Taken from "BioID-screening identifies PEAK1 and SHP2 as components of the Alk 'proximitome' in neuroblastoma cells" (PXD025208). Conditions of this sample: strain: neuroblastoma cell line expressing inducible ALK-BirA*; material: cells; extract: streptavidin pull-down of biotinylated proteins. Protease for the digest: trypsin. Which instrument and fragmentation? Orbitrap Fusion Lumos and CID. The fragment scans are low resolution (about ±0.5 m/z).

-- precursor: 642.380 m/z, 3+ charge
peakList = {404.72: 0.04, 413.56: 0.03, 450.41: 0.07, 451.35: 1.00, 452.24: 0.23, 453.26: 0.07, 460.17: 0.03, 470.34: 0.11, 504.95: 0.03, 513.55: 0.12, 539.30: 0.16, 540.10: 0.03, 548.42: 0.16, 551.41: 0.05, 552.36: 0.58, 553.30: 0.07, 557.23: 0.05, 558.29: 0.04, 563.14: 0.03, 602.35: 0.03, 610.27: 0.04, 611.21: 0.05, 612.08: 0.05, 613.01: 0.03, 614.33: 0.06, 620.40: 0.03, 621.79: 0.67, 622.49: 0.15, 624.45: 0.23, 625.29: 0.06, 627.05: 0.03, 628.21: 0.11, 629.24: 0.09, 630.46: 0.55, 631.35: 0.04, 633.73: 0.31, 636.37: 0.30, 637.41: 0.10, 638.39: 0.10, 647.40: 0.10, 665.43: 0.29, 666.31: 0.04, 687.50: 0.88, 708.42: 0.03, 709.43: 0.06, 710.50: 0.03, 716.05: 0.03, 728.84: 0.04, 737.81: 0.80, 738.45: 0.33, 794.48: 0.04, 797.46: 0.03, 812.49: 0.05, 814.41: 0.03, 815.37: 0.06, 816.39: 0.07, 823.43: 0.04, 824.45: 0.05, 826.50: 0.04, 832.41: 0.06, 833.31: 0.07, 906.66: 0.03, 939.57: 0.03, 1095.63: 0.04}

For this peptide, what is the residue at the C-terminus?
Lysine, i.e. K.

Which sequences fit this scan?
[TMTpro]-VYSTALSSFLTK[TMTpro]
Certainty: 99%

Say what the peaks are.
451.35 is y1, 452.24 is y1 isotope, 470.34 is b6^2, 513.55 is b7^2, 539.30 is a2, 548.42 is b8-H2O^2, 552.36 is y2, 553.30 is y2 isotope, 621.79 is b9-H2O^2, 636.37 is y9^2 or b3-H2O, 647.40 is y3-H2O, 665.43 is y3, 666.31 is y3 isotope, 687.50 is b10^2, 737.81 is b11^2, 794.48 is y4-H2O, 812.49 is y4, 826.50 is b5, 939.57 is b6

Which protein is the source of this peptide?
Myb-binding protein 1A (MYBBP1A, Q9BQG0), residues 977 to 988.

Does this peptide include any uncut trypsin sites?
Missed sites: 0.